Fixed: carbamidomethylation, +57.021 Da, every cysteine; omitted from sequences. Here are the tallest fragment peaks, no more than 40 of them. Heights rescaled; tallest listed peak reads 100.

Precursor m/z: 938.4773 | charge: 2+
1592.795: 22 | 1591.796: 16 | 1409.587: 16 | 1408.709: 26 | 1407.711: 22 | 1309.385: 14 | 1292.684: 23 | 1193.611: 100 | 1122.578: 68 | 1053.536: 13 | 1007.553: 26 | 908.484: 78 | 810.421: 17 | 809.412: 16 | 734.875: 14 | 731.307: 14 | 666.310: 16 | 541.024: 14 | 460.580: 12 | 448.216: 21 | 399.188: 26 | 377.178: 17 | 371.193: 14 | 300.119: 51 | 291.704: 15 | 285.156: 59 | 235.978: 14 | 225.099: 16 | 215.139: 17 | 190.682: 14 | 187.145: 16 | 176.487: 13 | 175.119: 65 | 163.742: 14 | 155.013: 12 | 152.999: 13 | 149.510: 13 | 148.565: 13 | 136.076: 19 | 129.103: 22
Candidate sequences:
1) LGNPSDVADVVTFLASDR, probability 99%
Modified residues: none; Matched intensity: 67%; Cleavages seen: 11 of 17; Neutral mass: 1874.940 Da; Order not fixed by the main ion series: L1-N3, P4-S5, T12-L14, S16-D17
Fragment matches:
| m/z | ion |
|---|---|
| 1193.611 | y11+ |
| 908.484 | y8+ |
| 1122.578 | y10+ |
| 175.119 | y1+ |
| 285.156 | b3+ |
| 300.119 | int. PSD |
| 1408.709 | y13+ M+1 |
| 399.188 | int. PSDV |
| 1007.553 | y9+ |
| 1292.684 | y12+ |
| 1407.711 | y13+ |
| 1592.795 | y15+ M+1 |
| 448.216 | y4+ |
| 377.178 | y3+ |
| 810.421 | y7+ M+1 |
| 809.412 | y7+ |
| 1591.796 | y15+ |
| 666.310 | b7-NH3+ |

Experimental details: Protease used: trypsin. The spectra were recorded on Q Exactive.